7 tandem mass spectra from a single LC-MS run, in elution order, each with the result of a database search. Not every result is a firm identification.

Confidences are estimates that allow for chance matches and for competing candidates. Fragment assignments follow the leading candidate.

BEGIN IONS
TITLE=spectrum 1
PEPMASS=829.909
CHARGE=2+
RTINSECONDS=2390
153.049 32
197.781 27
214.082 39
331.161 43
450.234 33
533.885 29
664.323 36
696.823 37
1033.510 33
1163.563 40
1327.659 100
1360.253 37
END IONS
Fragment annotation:
y10+ 1327.659
b4+ 331.161
y9-NH3+ 1163.563
b3-H2O+ 214.082
y10++ 664.323
y8+ 1033.510
Sequences that fit:
1) SSGVFFDEKEEKQK as its M+1 isotope (60%)
2) something else (40%)

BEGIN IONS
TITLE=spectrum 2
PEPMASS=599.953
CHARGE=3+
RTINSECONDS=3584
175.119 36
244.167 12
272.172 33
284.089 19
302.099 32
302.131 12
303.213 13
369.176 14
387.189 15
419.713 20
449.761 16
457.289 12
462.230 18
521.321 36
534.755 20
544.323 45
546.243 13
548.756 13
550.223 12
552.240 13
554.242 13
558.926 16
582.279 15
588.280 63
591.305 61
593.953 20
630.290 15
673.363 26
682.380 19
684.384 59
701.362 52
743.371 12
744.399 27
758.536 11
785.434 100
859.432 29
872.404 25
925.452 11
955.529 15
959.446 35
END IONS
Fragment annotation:
y4+ 588.280
y5+ 701.362
y1+ 175.119
b8+ 959.446
b7+ 872.404
prec-NH3+++ 593.953
y6++ 419.713
b5+ 630.290
b9++ 548.756
b6+ 743.371
y7+ 925.452
Sequences that fit:
1) RNEETLESHIYYSR as its M+1 isotope (90%)
Modified residues: none; Species: Aquifex aeolicus

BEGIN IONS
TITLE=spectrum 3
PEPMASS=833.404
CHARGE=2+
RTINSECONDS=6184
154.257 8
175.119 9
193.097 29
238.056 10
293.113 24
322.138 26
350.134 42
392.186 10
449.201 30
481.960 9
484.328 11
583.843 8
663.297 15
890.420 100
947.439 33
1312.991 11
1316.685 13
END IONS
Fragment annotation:
y7+ 890.420
b2+ 350.134
b3+ 449.201
a1+ 193.097
a2+ 322.138
int(EY) 293.113
b5+ 663.297
y11+ 1316.685
Sequences that fit:
1) [Carbamidomethyl]-YEVVDIPPEYQEK (25%)
2) YE[Carbamidomethyl]VVDIPPEYQEK (10%)
3) something else (65%)
The fragments leave the site open.

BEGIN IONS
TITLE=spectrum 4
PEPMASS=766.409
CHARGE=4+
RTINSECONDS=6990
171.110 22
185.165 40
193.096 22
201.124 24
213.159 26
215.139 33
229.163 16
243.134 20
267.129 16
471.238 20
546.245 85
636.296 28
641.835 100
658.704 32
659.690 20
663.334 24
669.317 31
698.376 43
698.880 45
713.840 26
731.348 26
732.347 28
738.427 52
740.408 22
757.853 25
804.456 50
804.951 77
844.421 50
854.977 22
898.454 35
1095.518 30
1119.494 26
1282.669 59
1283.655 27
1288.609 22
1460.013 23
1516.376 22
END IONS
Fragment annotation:
y11++ 641.835
y14++ isotope 804.951
y11+ 1282.669
b7+ 844.421
y14++ 804.456
y12++ isotope 698.880
y12++ 698.376
b12-H2O++ 669.317
b8++ 471.238
Sequences that fit:
1) YLIHSETPPSETVLVLPSDHLIKDTEK as its M+1 isotope (60%)
2) something else (40%)

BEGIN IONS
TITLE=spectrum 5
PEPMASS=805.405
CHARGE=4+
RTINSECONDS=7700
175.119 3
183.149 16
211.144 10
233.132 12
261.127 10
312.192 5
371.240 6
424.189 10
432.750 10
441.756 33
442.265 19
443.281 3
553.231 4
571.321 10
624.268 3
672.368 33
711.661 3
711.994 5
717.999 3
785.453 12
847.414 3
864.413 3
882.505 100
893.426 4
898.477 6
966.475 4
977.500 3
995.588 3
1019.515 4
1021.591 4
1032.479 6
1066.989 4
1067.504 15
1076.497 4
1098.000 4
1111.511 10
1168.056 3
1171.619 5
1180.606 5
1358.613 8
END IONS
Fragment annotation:
y8+ 882.505
y6+ 672.368
y8++ 441.756
int(LP-CO) 183.149
y7+ 785.453
a2+ 233.132
b19++ 1111.511
b3+ 424.189
y5+ 571.321
b2+ 261.127
y8-H2O++ 432.750
int(LP) 211.144
b11+ 1358.613
y3+ 371.240
b17++ 1032.479
int(PLT) 312.192
b15++ 893.426
b18-H2O++ 1066.989
b4+ 553.231
b5+ 624.268
y1+ 175.119
b20++ 1168.056
y9+ 995.588
Sequences that fit:
1) M[Oxidation]LYEAFKEC[Carbamidomethyl]GIKGEIYDSALPLTEAPVR as its M+2 isotope (99%)
Modified residues: oxidation on M1 and carbamidomethylation on C9; Species: Aquifex aeolicus

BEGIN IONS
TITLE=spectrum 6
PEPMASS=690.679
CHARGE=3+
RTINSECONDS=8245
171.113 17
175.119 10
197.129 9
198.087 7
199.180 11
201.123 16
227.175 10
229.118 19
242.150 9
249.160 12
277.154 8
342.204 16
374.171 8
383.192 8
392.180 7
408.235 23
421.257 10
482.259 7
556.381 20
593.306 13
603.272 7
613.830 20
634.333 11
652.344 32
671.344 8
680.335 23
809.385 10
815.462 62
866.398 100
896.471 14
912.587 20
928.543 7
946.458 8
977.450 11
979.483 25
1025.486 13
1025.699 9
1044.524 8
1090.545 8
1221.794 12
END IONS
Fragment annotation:
y8+ 866.398
y9+ 979.483
y6+ 680.335
y5+ 593.306
b9+ 977.450
y1+ 175.119
y3+ 421.257
y7+ 809.385
b10+ 1090.545
b4-H2O+ 383.192
b5-H2O+ 482.259
Sequences that fit:
1) EGITVYAENLIGESGDFVR as its M+1 isotope (90%)
Modified residues: none; Species: Aquifex aeolicus

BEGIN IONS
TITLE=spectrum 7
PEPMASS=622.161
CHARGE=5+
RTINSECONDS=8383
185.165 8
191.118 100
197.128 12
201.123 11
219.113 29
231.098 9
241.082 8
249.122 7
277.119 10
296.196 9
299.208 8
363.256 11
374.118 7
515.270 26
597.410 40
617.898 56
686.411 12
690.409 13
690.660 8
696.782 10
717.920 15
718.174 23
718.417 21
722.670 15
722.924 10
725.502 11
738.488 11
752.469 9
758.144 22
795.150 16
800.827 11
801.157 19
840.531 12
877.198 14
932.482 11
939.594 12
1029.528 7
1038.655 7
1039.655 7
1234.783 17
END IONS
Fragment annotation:
a2+ 191.118
y11++ 617.898
y5+ 597.410
b2+ 219.113
y20+++ 758.144
y21+++ isotope 801.157
y11+ 1234.783
y8+ 939.594
int(PV) 197.128
y7+ 840.531
y6++ 363.256
y21+++ 800.827
y13++ 738.488
y6+ 725.502
int(FE) 277.119
int(PVV) 296.196
y5++ 299.208
y9+ isotope 1039.655
int(FE-CO) 249.122
int(EED) 374.118
y9+ 1038.655
Sequences that fit:
1) AFEEDIQNALKEIQKLPVVVDKPVLIR as its M+2 isotope (90%)
Modified residues: none; Species: Aquifex aeolicus

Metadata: Sampled organism(s): Aquifex aeolicus. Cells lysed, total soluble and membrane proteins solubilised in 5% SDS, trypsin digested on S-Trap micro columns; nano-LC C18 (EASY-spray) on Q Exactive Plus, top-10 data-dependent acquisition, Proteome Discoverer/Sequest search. Sample details: strain: VF5; material: cells; medium: SME mineral medium with H2/CO2 and thiosulfate; time: late exponential phase; extract: soluble fraction. The protein sample was treated with trypsin for digestion. Spectra were acquired by HCD fragmentation.